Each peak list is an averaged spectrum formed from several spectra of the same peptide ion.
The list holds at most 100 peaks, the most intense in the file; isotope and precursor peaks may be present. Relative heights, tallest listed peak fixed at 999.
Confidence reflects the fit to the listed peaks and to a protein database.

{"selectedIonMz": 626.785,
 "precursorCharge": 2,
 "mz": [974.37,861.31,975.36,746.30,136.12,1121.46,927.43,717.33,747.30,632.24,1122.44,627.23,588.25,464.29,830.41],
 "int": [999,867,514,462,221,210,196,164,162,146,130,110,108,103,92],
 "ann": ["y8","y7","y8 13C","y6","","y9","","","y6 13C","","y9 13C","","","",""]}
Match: MFLDDQAQER
Probability: 90%
Formula: C52H81N15O19S
Calculated monoisotopic mass: 1251.5554 Da
Matched intensity: 75%
Bond coverage: 4 of 9

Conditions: The specimen is from Zea mays. Frag. method: HCD. MS2 resolution: low (0.5 m/z tolerance).